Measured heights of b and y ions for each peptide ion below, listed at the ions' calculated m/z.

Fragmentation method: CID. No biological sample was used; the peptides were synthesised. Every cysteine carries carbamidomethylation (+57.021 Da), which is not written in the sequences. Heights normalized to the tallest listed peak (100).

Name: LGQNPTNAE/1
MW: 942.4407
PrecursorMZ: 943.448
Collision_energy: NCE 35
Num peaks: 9
413.214 3 b4
510.267 3 b5
531.241 93 y5
611.315 15 b6
645.284 24 y6
725.358 29 b7
773.342 8 y7
796.395 100 b8
830.364 3 y8

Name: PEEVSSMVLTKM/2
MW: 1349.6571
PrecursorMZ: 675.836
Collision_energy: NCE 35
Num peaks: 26
227.103 24 b2
278.153 21 y2
356.145 39 b3
361.701 1 y6^2+
379.201 23 y3
405.217 2 y7^2+
455.214 40 b4
492.285 41 y4
498.267 2 y9^2+
542.246 14 b5
562.788 2 y10^2+
591.353 20 y5
601.310 15 b11^2+
627.309 4 y11^2+
629.278 10 b6
722.394 11 y6
760.318 16 b7
809.426 30 y7
859.387 38 b8
896.458 100 y8
972.471 36 b9
995.526 44 y9
1073.518 45 b10
1124.569 77 y10
1201.613 5 b11
1253.612 15 y11

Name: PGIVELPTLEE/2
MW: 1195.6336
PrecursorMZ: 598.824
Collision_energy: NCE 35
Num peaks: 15
268.166 4 b3
277.103 10 y2
367.234 15 b4
390.187 5 y3
491.235 15 y4
496.277 41 b5
588.288 100 y5
609.361 72 b6
701.372 35 y6
706.413 4 b7
807.461 8 b8
830.414 15 y7
920.545 33 b9
929.483 1 y8
1049.588 37 b10

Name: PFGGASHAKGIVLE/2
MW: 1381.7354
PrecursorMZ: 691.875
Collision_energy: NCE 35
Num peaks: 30
245.128 4 b2
261.145 6 y2
302.150 2 b3
359.171 2 b4
360.213 2 y3
427.219 2 b9^2+
430.208 2 b5
455.730 1 b10^2+
512.272 11 b11^2+
517.241 5 b6
530.318 2 y5
541.304 2 y11^2+
561.806 49 b12^2+
569.814 13 y12^2+
618.348 100 b13^2+
643.349 10 y13^2+
654.299 8 b7
658.413 6 y6
725.337 7 b8
729.451 5 y7
853.432 8 b9
866.509 7 y8
910.453 4 b10
953.541 6 y9
1023.537 19 b11
1024.579 9 y10
1081.600 1 y11
1122.605 15 b12
1138.621 9 y12
1235.690 2 b13

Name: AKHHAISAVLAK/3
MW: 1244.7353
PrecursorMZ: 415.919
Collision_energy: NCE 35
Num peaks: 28
147.113 3 y1
200.139 11 b2
218.150 3 y2
237.632 4 b4^2+
251.173 2 y5^2+
273.151 16 b5^2+
294.689 5 y6^2+
329.693 45 b6^2+
331.234 4 y3
337.198 2 b3
351.231 3 y7^2+
373.209 4 b7^2+
386.750 2 y8^2+
408.727 4 b8^2+
430.302 6 y4
455.279 25 y9^2+
458.262 10 b9^2+
474.257 6 b4
501.340 9 y5
514.804 13 b10^2+
523.809 100 y10^2+
545.294 3 b5
550.322 12 b11^2+
587.856 2 y11^2+
588.372 46 y6
658.378 2 b6
701.456 14 y7
772.493 9 y8

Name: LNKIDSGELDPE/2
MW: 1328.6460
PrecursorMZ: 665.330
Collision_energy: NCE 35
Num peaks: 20
228.134 1 b2
245.113 54 y2
356.229 3 b3
360.140 12 y3
469.313 7 b4
473.224 2 y4
543.277 4 b10^2+
584.340 12 b5
591.804 3 b11^2+
602.267 3 y5
608.788 2 y11^2+
671.372 2 b6
728.394 3 b7
746.320 9 y7
857.436 9 b8
861.347 7 y8
970.520 16 b9
974.431 5 y9
1085.547 100 b10
1102.526 4 y10